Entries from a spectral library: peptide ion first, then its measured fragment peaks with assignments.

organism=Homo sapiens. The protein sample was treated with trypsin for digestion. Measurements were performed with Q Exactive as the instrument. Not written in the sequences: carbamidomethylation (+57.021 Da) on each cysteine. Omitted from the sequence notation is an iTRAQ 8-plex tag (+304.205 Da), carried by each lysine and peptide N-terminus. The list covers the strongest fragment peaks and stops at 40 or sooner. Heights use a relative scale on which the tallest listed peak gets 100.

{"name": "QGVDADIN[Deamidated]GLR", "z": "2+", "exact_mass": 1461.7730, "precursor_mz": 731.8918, "masses": [163.098, 345.225, 414.271, 201.183, 175.119, 573.337, 162.095, 160.088, 209.144, 145.100, 219.193, 143.100, 433.268, 460.252, 203.184, 404.278, 141.093, 147.109, 1157.607, 890.448, 158.093, 305.209, 605.317, 171.077, 145.110, 1156.599, 451.316, 759.399, 163.110, 159.104, 477.258, 692.424, 312.167, 704.387, 888.430, 1141.554, 362.231, 255.086, 558.300, 205.145], "heights": [100, 50, 38, 28, 25, 22, 19, 18, 17, 13, 12, 12, 12, 12, 12, 10, 10, 9, 9, 8, 8, 8, 8, 7, 7, 7, 7, 7, 6, 6, 6, 6, 6, 6, 6, 6, 6, 5, 5, 5], "ann": ["", "y3", "", "", "y1", "y5", "", "", "", "", "", "", "b1", "y4", "", "", "", "", "", "b6", "y1-NH3", "", "", "", "", "", "", "y7", "", "", "", "", "", "b4", "", "", "", "", "", ""]}
Confidence: 99%

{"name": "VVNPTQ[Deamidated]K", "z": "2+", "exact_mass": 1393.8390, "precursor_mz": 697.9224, "masses": [201.183, 404.278, 219.193, 451.315, 203.184, 1091.648, 145.100, 143.100, 305.210, 147.109, 205.191, 617.392, 145.110, 418.295, 548.370, 503.347, 778.463, 141.093, 141.102, 221.195, 1092.634, 139.087, 420.237, 1090.641, 376.287, 223.202, 175.120, 149.116, 606.346, 304.226, 892.498, 163.111, 304.162, 945.527, 1089.571, 159.104, 161.110, 848.464, 162.094, 165.118], "heights": [100, 59, 42, 41, 37, 35, 31, 29, 28, 24, 24, 23, 21, 21, 20, 19, 19, 19, 17, 15, 15, 14, 14, 13, 12, 12, 11, 10, 10, 10, 9, 9, 9, 9, 9, 8, 8, 8, 8, 7], "ann": ["", "b1", "", "y1", "", "", "", "", "cleaved tag", "", "", "b3", "", "", "", "b2", "y4", "", "", "", "", "", "", "", "a1", "", "", "", "", "", "y5", "", "", "", "", "", "", "", "", ""]}
Confidence: 95%

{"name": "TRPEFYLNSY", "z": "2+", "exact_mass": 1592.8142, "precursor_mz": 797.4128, "masses": [136.076, 549.797, 535.799, 663.360, 418.293, 182.081, 468.266, 394.731, 1070.592, 201.183, 1098.584, 606.339, 269.113, 517.362, 1183.672, 935.523, 202.083, 788.454, 174.087, 454.267, 616.430, 203.184, 223.107, 219.194, 143.100, 592.341, 305.209, 147.109, 227.103, 545.336, 157.061, 165.055, 562.359, 320.125, 145.110, 1211.668, 251.102, 865.504, 141.093, 771.431], "heights": [100, 88, 67, 51, 46, 45, 42, 42, 40, 38, 36, 35, 35, 31, 29, 26, 24, 23, 22, 21, 20, 19, 18, 17, 17, 16, 15, 15, 14, 14, 14, 14, 13, 12, 12, 12, 12, 12, 11, 11], "ann": ["Imm-Y", "b6^2", "", "b8^2", "", "y1", "b5^2", "", "a6", "", "b6", "b7^2", "y2", "", "a7", "b5", "int(NS)", "b4", "int(NS-CO)", "", "", "", "", "", "", "", "cleaved tag", "", "int(PE)", "b2-NH3", "", "", "b2", "", "", "b7", "y2-H2O", "", "", "b4-NH3"]}
Confidence: 99%

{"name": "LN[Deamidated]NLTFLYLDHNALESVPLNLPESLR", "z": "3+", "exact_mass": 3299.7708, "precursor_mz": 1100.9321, "masses": [274.274, 1038.590, 110.071, 533.320, 418.292, 601.331, 219.192, 136.076, 201.181, 917.973, 1121.637, 143.101, 1224.679, 145.100, 1008.564, 882.459, 305.209, 375.235, 175.118, 451.314, 141.093, 918.491, 183.149, 1512.804, 1537.848, 147.108, 253.091, 203.184, 325.186, 1353.725, 1285.706, 163.097, 495.783, 221.194, 714.410, 647.356, 2663.278, 404.278, 252.108, 1021.554], "heights": [100, 99, 68, 67, 50, 34, 26, 25, 25, 23, 23, 22, 22, 21, 21, 21, 21, 20, 17, 16, 16, 16, 11, 11, 11, 11, 10, 10, 10, 9, 9, 8, 8, 8, 8, 7, 7, 7, 7, 7], "ann": ["", "y9", "Imm-H", "b2", "b1", "y5", "", "Imm-Y", "", "b13^2", "b7", "", "y11", "", "b6", "b12^2", "cleaved tag", "y3", "y1", "", "", "", "", "b10", "y14", "", "int(DH)", "", "int(PLN)", "y12", "", "", "", "", "y6", "b3", "", "", "int(HN)", "y9-NH3"]}
Confidence: 98%